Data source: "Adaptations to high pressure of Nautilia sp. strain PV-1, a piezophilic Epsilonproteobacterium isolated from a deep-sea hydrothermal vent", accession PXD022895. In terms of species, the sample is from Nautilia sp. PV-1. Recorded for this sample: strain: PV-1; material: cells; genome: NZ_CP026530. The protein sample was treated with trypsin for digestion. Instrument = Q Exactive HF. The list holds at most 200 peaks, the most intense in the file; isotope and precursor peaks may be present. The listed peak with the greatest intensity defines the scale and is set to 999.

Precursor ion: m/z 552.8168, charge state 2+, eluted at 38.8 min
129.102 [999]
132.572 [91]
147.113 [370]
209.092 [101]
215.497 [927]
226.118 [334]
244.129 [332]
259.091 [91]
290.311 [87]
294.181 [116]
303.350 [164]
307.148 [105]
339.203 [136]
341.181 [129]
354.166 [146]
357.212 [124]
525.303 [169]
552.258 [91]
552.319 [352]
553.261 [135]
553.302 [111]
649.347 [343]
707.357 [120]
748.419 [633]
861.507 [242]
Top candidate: DKLVTNSSIK
Probability correct: 90%
Other contenders: none close
Chemical formula: C47H85N13O17
Monoisotopic mass: 1103.6186 Da
Precursor error: +0.4 ppm
Intensity explained: 54%
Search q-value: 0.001
Stretches of unproven order: D1-K2, T5-I9
Peak labels: y1-H2O = 129.102 | y1 = 147.113 | b2-H2O = 226.118 | b2 = 244.129 | b3-H2O = 339.203 | b3 = 357.212 | y6 = 649.347 | y7 = 748.419 | y8 = 861.507